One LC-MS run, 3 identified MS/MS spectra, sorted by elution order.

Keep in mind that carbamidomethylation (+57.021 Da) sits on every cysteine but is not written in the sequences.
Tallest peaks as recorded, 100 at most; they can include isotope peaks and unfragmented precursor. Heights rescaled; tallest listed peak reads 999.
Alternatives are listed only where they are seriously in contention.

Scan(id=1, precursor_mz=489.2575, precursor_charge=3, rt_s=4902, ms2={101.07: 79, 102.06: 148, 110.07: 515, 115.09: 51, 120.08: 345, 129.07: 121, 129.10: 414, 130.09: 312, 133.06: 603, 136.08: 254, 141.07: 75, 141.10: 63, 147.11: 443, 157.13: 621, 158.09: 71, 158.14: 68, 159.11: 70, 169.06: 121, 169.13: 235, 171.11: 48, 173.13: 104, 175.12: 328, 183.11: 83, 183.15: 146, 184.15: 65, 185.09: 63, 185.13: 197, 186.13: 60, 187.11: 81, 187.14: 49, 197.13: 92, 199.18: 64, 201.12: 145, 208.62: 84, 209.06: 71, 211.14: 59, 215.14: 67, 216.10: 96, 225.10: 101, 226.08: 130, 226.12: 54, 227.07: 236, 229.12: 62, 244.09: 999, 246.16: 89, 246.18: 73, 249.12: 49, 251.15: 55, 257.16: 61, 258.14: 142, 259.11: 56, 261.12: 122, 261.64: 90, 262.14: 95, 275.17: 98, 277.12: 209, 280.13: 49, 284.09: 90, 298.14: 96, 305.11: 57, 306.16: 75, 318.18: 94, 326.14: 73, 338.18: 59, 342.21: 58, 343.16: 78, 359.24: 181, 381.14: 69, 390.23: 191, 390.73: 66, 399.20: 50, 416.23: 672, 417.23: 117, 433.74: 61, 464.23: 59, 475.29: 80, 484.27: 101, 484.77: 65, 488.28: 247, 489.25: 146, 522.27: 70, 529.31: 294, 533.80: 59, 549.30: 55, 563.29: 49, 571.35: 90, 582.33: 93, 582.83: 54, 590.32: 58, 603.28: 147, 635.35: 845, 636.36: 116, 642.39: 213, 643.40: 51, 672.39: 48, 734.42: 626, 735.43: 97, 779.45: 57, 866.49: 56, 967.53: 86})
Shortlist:
1. EGDPVTSHLLPSGR via the M+1 peak | confident
Molecular formula: C62H101N19O22 | Bonds covered: 9 of 13
Annotated peaks:
m/z 635.35: int(PVTSHL)
m/z 416.23: y4
m/z 110.07: imm(H)
m/z 175.12: y1
m/z 529.31: y5
m/z 642.39: y6
m/z 390.23: y7^2+
m/z 102.06: a1
m/z 169.06: b2-H2O
m/z 417.23: y4 isotope
m/z 636.36: int(PVTSHL) isotope
m/z 484.27: y9^2+
m/z 582.33: y11^2+
m/z 284.09: b3-H2O
m/z 967.53: y9
m/z 208.62: y4^2+
m/z 158.09: y1-NH3
m/z 522.27: int(PVTSH)
m/z 381.14: b4-H2O
m/z 390.73: y7^2+ isotope
m/z 484.77: y9^2+ isotope
m/z 433.74: y8^2+
m/z 533.80: y10^2+
m/z 338.18: int(SHL)
m/z 779.45: y7
m/z 866.49: y8
m/z 582.83: y11^2+ isotope
m/z 643.40: y6 isotope
m/z 399.20: y4-NH3

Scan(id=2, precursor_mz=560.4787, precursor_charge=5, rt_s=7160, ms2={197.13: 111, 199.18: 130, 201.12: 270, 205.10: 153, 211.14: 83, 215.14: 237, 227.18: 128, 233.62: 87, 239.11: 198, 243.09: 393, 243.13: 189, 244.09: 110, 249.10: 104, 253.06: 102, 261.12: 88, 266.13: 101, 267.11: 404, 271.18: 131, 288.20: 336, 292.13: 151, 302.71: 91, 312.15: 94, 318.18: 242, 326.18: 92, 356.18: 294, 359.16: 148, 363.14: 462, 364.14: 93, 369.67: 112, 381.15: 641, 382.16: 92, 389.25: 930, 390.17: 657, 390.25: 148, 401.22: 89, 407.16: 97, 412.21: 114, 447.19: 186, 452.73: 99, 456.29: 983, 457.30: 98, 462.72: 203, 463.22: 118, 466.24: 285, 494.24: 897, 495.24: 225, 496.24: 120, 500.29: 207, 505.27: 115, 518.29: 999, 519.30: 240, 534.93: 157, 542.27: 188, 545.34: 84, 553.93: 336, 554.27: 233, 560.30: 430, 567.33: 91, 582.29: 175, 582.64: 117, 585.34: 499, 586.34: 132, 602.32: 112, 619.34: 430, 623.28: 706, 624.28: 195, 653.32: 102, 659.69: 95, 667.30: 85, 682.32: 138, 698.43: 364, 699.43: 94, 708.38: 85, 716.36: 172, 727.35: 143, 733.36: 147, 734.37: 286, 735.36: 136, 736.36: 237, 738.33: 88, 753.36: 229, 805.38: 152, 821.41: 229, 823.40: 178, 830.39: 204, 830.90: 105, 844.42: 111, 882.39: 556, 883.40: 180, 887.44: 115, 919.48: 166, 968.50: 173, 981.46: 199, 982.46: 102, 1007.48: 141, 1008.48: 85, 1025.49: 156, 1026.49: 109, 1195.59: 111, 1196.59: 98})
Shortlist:
1. HENIELSVATHYAHGIYQDTETLR via the M+1 peak | confident
Molecular formula: C122H185N35O41 | Bonds covered: 16 of 23
Annotated peaks:
m/z 518.29: y4
m/z 389.25: y3
m/z 494.24: b4
m/z 623.28: b5
m/z 381.15: b3
m/z 363.14: b3-H2O
m/z 619.34: y5
m/z 267.11: b2
m/z 553.93: b15^3+
m/z 288.20: y2
m/z 734.37: y6
m/z 466.24: a4
m/z 201.12: int(LS)
m/z 519.30: y4 isotope
m/z 215.14: int(TL)
m/z 736.36: b6
m/z 554.27: b15^3+ isotope
m/z 495.24: b4 isotope
m/z 500.29: y4-H2O
m/z 830.39: b15^2+
m/z 239.11: a2
m/z 624.28: b5 isotope
m/z 243.13: int(IE)
m/z 823.40: b7
m/z 716.36: y6-H2O
m/z 534.93: b14^3+
m/z 1025.49: y8
m/z 805.38: b7-H2O
m/z 292.13: int(YQ)
m/z 390.25: y3 isotope
m/z 733.36: b13^2+
m/z 1007.48: y8-H2O
m/z 271.18: y2-NH3
m/z 496.24: b4 2nd isotope
m/z 887.44: y23^3+
m/z 602.32: y5-NH3
m/z 1195.59: y10
m/z 844.42: y22^3+
m/z 197.13: int(TL-H2O)
m/z 244.09: int(EN)
m/z 1026.49: y8 isotope
m/z 830.90: b15^2+ isotope
m/z 249.10: b2-H2O
m/z 266.13: int(AHG)
m/z 452.73: b8-H2O^2+
m/z 1196.59: y10 isotope
m/z 407.16: int(YQD)
m/z 312.15: b5^2+
m/z 364.14: b3-H2O isotope
m/z 382.16: b3 isotope
m/z 1008.48: y8-H2O isotope

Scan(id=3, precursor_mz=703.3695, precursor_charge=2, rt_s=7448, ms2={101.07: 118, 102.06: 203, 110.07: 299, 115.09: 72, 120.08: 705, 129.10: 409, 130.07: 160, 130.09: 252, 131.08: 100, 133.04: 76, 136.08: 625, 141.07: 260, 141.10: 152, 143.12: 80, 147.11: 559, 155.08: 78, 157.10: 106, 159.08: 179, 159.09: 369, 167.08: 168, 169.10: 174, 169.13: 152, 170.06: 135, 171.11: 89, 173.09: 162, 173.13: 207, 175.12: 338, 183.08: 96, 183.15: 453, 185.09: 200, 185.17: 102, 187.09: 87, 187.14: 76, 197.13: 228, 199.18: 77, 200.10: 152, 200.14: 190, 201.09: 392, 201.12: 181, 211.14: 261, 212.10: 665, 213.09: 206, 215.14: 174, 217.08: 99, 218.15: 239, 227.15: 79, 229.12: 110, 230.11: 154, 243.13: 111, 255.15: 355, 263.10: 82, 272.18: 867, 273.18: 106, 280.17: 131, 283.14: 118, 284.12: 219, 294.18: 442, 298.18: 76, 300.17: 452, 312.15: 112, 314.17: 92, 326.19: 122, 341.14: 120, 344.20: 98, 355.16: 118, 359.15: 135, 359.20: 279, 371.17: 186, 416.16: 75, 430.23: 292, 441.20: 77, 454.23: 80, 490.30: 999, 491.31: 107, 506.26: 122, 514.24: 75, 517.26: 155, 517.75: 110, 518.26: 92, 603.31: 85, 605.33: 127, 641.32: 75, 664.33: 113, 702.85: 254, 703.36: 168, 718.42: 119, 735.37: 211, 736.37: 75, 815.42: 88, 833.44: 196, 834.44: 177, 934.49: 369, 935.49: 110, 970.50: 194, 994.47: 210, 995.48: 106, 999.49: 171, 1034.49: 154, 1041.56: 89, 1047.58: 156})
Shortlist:
1. LSPLCVAFSPDAK via the M+1 peak | confident
Molecular formula: C63H101N15O19S | Bonds covered: 10 of 12
Annotated peaks:
m/z 120.08: imm(F)
m/z 147.11: y1
m/z 129.10: y1-H2O
m/z 430.23: y4
m/z 130.09: y1-NH3
m/z 218.15: y2
m/z 735.37: y7
m/z 994.47: y9
m/z 173.13: a2
m/z 201.12: b2
m/z 834.44: y8
m/z 517.26: y5
m/z 280.17: b3-H2O
m/z 664.33: y6
m/z 995.48: y9 isotope
m/z 298.18: b3
m/z 133.04: imm(C(cam))
m/z 736.37: y7 isotope

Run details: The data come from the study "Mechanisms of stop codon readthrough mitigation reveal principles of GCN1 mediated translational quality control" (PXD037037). Organisms in this study: Caenorhabditis elegans and Homo sapiens. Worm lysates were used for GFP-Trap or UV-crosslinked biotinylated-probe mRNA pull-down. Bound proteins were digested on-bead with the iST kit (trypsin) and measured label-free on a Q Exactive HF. The protease here was trypsin. The spectra come from Q Exactive HF, and fragmentation was by HCD.